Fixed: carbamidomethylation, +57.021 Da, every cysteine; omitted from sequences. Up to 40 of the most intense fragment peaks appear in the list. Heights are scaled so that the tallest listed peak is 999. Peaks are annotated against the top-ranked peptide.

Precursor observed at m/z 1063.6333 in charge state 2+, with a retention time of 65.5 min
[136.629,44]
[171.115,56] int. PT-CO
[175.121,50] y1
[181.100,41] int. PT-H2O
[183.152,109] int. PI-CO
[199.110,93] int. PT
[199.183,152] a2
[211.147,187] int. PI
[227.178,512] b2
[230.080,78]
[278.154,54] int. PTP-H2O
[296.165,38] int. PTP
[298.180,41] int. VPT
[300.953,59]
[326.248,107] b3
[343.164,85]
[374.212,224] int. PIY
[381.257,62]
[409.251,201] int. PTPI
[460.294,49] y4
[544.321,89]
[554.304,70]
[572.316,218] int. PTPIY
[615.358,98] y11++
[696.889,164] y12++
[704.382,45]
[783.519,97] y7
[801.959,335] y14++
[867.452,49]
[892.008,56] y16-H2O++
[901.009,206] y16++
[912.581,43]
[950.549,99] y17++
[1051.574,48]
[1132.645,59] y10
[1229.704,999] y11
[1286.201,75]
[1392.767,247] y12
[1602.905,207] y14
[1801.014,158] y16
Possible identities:
1. ILVPTPIYPGYEPLITLAR, moderate, 65%
2. IIVPTPIYPGYEPLITLAR, very low, 30%
Mass alone cannot separate the I and L versions.
Measured neutral mass: 2125.252 Da
Probably mixed in: DNLLQM[Oxidation]DDIALYGLDIMR (2+), giving b2 230.080, b3 343.164, y6 704.382, y7 867.452, y9 1051.574

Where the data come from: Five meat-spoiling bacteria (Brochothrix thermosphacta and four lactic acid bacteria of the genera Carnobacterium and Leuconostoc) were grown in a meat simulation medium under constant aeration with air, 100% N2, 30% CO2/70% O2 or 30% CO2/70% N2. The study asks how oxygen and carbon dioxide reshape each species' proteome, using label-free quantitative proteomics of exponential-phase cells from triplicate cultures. Recorded for this sample: material: bacterial cells; medium: meat simulation medium; time: exponential growth phase. The proteins were cleaved with trypsin. Spectra from Q Exactive HF-X, fragmentation method HCD.